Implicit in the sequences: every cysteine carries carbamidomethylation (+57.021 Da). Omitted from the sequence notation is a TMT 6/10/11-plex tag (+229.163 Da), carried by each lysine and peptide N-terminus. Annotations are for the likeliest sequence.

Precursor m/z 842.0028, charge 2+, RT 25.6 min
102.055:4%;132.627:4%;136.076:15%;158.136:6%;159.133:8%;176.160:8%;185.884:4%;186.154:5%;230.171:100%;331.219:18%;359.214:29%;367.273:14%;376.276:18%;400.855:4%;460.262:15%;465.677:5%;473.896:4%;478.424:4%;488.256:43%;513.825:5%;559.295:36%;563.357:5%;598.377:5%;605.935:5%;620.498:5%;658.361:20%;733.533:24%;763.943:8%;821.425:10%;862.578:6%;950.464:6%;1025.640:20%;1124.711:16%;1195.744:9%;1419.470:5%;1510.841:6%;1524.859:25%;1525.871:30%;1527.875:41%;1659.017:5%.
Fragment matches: Imm-E (102.055), Imm-Y (136.076), whole tag (230.171), a1 (331.219), b1 (359.214), y1 (376.276), a2 (460.262), b2 (488.256), b3 (559.295), y6^2 (598.377), b4 (658.361), y2 (733.533), b5 (821.425), y3 (862.578), b6 (950.464), y4 (1025.640), y5 (1124.711), y6 (1195.744)
Sequence: EEAVYEKK
Estimated confidence: firm, 99%
Alternatives: none in contention
Theoretical neutral mass: 1681.9859 Da; Backbone bonds with an ion: 7 of 7; Protein: Titin (Ttn, A2ASS6); Location: 9947-9954; Protein's organism: Mus musculus; Residues whose order the peaks leave open: none

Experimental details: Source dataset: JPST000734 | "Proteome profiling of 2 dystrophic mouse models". The sample was prepared from Mus musculus. Sample details: strain: C57BL/6 background; material: tibialis anterior muscle; health: mixed: healthy and Duchenne muscular dystrophy models; time: 80 weeks of age; multiplexed genotypes: wild type, mdx, mdx52 (3 mice each); fraction: IEF fraction 66. The proteins were cleaved with trypsin. Fragmentation by HCD; spectra measured on Q Exactive.